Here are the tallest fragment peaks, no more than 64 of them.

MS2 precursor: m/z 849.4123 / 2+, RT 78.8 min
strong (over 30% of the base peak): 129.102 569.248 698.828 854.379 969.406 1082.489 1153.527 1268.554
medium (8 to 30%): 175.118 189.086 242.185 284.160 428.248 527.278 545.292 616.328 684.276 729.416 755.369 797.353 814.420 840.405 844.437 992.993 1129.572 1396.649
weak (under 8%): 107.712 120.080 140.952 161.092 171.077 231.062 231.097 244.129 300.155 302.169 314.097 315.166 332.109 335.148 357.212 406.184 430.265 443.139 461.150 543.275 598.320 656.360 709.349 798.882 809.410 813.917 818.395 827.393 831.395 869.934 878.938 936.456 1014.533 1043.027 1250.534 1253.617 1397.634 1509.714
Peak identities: 1268.554 is y11; 854.379 is y7; 969.406 is y8; 698.828 is y12^2; 1153.527 is y10; 569.248 is y4; 1082.489 is y9; 1396.649 is y12; 545.292 is b5; 755.369 is y13^2; 284.160 is b3-H2O; 616.328 is b6; 840.405 is parent-H2O^2; 844.437 is b8; 242.185 is int(IK); 189.086 is b2; 684.276 is y5; 175.118 is y1; 729.416 is b7; 527.278 is b5-H2O; 428.248 is int(IKDA); 1129.572 is b11; 797.353 is y6; 798.882 is y14^2; 406.184 is y3; 302.169 is b3; 335.148 is y2; 430.265 is b4; 357.212 is int(IKD); 244.129 is int(KD); 161.092 is a2; 598.320 is b6-H2O; 315.166 is int(KDA); 1250.534 is y11-H2O; 171.077 is b2-H2O; 300.155 is int(DAL)
ID: TSIKDALDGLDYAC(cam)R (99%)
Chemical formula: C71H116N20O26S; Share of listed intensity explained: 78%; Bonds covered: 14 of 14; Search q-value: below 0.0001; Source protein: Uncharacterized protein (AXG93_2294s1090, A0A176WFB3); Protein positions: 187-201; Precursor neutral mass: 1696.810 Da

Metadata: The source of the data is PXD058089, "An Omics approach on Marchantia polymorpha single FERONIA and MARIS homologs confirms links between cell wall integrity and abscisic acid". Species: Marchantia polymorpha. Experimental condition: run type: fraction series; material: thallus with rhizoids; pooled conditions: Tak-1, Tak-2, Mpfer-1, Mpmri-1; extract: strong cation exchange fractionation; fraction: SCX fraction 8. Cleavage enzyme: trypsin. Acquired on Q Exactive Plus with HCD.